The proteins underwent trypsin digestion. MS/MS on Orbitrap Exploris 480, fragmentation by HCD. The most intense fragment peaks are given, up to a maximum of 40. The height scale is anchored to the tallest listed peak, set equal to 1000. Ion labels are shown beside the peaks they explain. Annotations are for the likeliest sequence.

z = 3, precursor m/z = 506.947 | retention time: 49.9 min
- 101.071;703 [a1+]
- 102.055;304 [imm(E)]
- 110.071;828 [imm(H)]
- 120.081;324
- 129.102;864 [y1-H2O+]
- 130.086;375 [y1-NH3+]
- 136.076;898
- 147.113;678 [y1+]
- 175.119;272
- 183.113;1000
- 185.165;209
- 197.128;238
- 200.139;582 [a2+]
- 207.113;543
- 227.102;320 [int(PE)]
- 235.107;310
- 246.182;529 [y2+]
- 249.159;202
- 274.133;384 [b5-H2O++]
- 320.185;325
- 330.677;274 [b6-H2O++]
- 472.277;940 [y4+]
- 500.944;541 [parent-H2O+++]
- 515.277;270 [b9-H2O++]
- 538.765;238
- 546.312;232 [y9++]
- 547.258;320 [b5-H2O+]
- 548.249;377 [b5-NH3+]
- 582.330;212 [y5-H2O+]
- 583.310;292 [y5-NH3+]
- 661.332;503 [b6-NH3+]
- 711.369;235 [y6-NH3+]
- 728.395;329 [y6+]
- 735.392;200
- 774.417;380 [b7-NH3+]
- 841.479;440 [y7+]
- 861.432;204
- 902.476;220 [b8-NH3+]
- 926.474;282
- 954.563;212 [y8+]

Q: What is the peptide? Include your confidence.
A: QVEAHLLQQPEVK
Estimated confidence: 0.99

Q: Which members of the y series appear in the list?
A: y1, y2, y4, y6, y7, y8 and y9.